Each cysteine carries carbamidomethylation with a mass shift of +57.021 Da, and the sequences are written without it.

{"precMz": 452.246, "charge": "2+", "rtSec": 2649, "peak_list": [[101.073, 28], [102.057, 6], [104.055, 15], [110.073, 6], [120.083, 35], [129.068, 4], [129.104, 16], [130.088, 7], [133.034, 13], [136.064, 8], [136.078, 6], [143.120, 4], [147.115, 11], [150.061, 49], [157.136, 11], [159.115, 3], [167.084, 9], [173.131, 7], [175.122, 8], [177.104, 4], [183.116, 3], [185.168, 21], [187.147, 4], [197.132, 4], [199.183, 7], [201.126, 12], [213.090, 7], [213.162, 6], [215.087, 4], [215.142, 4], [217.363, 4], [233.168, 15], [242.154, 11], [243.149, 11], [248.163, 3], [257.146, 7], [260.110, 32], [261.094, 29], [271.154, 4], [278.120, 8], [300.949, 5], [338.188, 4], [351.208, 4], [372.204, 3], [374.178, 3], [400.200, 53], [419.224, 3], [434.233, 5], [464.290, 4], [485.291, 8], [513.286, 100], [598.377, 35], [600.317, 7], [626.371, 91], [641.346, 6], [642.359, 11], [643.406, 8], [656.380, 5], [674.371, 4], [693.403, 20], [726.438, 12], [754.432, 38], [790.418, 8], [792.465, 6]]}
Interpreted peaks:
- 101.073: imm(Q)
- 102.057: imm(E)
- 104.055: imm(M)
- 150.061: y(1)
- 242.154: LQ internal
- 257.146: b(4)²⁺
- 260.110: y(2)-H2O
- 261.094: y(2)-NH3
- 271.154: b(2)
- 278.120: y(2)
- 372.204: a(3)
- 374.178: y(3)-NH3
- 400.200: b(3)
- 485.291: a(4)
- 513.286: b(4)
- 598.377: a(5)
- 626.371: b(5)
- 726.438: a(6)
- 754.432: b(6)
Best match: RNEILQM
Match confidence: 0.95
Mods: none; Molecular formula: C37H66N12O12S; Calculated monoisotopic mass: 902.4644 Da; Share of listed intensity explained: 60%; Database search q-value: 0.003; Specificity: one end was not made by the enzyme; Residues whose order the peaks leave open: R1-N2

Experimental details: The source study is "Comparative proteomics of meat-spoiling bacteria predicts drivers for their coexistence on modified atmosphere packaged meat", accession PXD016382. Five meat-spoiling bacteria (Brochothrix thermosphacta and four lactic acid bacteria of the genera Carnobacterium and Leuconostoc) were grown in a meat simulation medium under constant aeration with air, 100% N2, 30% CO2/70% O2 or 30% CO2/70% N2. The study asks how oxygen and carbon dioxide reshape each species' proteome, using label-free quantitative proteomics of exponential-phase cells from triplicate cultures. Experimental condition: material: bacterial cells; medium: meat simulation medium; time: exponential growth phase. The proteins were cleaved with trypsin. Which instrument and fragmentation? Q Exactive HF-X and HCD.